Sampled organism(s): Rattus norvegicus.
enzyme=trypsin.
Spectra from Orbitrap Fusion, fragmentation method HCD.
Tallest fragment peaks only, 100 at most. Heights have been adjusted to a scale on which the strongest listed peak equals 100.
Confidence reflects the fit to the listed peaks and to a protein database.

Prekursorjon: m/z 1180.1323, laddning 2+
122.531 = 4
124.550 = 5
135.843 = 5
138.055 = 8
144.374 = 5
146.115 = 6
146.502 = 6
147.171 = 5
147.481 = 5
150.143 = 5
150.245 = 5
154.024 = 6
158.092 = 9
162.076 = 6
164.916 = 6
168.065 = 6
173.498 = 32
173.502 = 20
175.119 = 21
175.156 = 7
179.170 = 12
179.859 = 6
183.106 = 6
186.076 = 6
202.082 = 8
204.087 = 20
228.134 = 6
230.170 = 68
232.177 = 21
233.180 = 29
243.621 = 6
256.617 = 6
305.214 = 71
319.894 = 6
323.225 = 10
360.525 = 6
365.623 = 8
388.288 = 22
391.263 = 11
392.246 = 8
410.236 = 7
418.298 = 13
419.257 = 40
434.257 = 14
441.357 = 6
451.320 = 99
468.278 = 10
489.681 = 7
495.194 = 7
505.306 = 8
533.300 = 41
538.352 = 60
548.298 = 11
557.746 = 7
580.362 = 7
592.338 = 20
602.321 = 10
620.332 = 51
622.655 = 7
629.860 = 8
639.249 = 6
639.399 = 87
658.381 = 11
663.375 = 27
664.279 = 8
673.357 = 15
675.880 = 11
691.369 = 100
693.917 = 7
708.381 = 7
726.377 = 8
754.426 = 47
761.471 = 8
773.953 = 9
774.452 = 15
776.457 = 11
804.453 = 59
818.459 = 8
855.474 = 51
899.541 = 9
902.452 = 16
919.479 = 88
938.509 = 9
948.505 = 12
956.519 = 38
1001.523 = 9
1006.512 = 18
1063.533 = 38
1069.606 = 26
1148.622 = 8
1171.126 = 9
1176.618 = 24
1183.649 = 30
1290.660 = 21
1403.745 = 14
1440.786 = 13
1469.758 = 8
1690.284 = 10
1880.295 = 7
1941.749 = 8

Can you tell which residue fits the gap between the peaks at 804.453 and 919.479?
For a gap of 115.026, the match is aspartate (D), with residue mass 115.027.

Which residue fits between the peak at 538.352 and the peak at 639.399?
Subtraction gives 101.047, which matches the residue mass of threonine (T) (101.048).

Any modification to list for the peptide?
Yes. Modification entry: a TMTpro tag on the N-terminus and a TMTpro tag on K17.

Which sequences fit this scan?
[+304.2071]-NNSAIDSGINLTTDTSK[+304.2071]
Chance of being right: 0.99

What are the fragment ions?
internal NS (202.082), internal IN (228.134), cleaved tag (305.214), a(1) (391.263), b(1) (419.257), y(1) (451.320), a(2) (505.306), b(2) (533.300), y(2) (538.352), b(3)-H2O (602.321), b(3) (620.332), y(3) (639.399), a(4) (663.375), b(4)-H2O (673.357), b(4) (691.369), y(4) (754.426), a(5) (776.457), b(5) (804.453), y(5) (855.474), b(6)-NH3 (902.452), b(6) (919.479), y(6)-H2O (938.509), y(6) (956.519), b(7) (1006.512), b(8) (1063.533), y(7) (1069.606), a(9) (1148.622), parent-H2O++ (1171.126), b(9) (1176.618), y(8) (1183.649), b(10) (1290.660), b(11) (1403.745), y(11) (1440.786)